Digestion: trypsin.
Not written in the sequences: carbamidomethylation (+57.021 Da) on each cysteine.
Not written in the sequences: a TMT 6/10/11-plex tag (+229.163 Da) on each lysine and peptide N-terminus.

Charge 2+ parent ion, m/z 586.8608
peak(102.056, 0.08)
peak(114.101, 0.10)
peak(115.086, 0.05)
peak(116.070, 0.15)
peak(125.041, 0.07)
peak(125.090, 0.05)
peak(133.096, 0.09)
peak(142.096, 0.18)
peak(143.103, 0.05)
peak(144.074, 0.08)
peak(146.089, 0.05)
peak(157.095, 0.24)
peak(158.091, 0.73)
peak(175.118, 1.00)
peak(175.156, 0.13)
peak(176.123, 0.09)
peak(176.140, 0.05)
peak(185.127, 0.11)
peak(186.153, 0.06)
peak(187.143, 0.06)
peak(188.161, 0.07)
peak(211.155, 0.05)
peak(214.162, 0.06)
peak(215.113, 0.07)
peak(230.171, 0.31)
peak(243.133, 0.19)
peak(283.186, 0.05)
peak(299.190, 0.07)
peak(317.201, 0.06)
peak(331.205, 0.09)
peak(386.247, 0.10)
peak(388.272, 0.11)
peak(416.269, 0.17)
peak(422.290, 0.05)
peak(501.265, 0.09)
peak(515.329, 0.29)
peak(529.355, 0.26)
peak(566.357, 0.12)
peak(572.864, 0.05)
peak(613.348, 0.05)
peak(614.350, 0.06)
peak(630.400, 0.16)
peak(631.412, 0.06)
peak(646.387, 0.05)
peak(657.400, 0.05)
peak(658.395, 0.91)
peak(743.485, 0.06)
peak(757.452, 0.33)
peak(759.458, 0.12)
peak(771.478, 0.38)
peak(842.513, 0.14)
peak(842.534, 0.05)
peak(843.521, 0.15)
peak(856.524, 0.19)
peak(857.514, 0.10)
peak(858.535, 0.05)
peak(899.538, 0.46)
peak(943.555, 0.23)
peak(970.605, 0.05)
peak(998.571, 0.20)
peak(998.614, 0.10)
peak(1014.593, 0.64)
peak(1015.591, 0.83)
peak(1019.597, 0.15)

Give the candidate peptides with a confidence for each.
SVLELAGVR [99%]

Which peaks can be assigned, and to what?
175.118 = y1 | 658.395 = b4 | 158.091 = y1-NH3 | 899.538 = b7 | 771.478 = b5 | 757.452 = y7 | 230.171 = tag ion | 515.329 = y5 | 529.355 = b3 | 157.095 = GV internal | 856.524 = y8 | 243.133 = LE internal | 416.269 = b2 | 630.400 = a4 | 843.521 = b6+i | 842.513 = b6 | 388.272 = a2 | 185.127 = LA internal | 998.614 = b8 | 176.123 = y1+i | 331.205 = y3 | 102.056 = imm. E | 317.201 = b1 | 743.485 = a5 | 970.605 = a8

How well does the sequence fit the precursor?
Theoretical m/z = 586.8637, thus error = -4.9 ppm.

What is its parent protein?
S5 DRBM domain-containing protein (HaLaN_15900, A0A699ZBD0, Haematococcus lacustris), residues 516 to 524; it is shared, with other genes numbering 2.

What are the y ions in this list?
y1, y3, y5, y7 and y8.

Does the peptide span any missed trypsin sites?
Zero.